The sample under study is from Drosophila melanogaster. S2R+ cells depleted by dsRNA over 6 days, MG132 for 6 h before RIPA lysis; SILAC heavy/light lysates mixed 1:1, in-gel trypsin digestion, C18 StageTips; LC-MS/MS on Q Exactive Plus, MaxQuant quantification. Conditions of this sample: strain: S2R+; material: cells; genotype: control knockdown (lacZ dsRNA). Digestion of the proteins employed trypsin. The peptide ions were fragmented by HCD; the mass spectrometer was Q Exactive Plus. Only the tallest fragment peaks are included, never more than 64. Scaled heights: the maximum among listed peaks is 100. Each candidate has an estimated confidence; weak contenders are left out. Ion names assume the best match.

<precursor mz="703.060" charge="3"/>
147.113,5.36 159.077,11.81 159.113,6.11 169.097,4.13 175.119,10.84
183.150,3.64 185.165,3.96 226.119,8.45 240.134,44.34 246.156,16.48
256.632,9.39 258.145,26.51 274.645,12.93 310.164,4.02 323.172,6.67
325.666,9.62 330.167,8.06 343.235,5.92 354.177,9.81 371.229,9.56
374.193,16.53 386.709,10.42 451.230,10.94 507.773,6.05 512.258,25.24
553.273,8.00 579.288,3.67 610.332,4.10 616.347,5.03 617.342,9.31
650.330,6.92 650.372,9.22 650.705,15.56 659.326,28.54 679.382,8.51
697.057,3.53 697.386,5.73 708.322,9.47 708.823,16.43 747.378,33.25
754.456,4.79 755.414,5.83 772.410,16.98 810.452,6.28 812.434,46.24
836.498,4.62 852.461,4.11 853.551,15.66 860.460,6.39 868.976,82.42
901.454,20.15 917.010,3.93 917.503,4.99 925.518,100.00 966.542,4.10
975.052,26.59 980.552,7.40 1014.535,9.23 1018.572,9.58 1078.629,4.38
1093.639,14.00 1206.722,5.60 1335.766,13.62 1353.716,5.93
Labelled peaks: 159.077 is b2+ | 175.119 is y1+ | 240.134 is b3-H2O+ | 246.156 is y2+ | 256.632 is y4++ | 258.145 is b3+ | 330.167 is y5++ | 343.235 is a4+ | 371.229 is b4+ | 386.709 is y6++ | 451.230 is y7++ | 507.773 is y8++ | 512.258 is y4+ | 650.372 is y16+++ | 650.705 is y16+++ isotope | 659.326 is y5+ | 679.382 is y17+++ | 697.057 is precursor-H2O+++ | 697.386 is precursor-NH3+++ | 754.456 is b7+ | 755.414 is y12++ | 772.410 is y6+ | 812.434 is y13++ | 860.460 is y14-NH3++ | 868.976 is y14++ | 901.454 is y7+ | 917.010 is y15-NH3++ | 925.518 is y15++ | 966.542 is y16-NH3++ | 975.052 is y16++ | 980.552 is b9+ | 1014.535 is y8+ | 1018.572 is y17++ | 1093.639 is b10+ | 1206.722 is b11+ | 1335.766 is b12+ | 1353.716 is y11+
Interpretation: ASVLLNRPELLELFHEAR 0.99
PTMs: none; Formula: C95H155N27O27; Calculated mass: 2106.1586 Da; Matched intensity: 74%; Bond coverage: 15 of 17; Protein: alpha-1,2-Mannosidase (Edem1, M9PG98); Residues: 273-290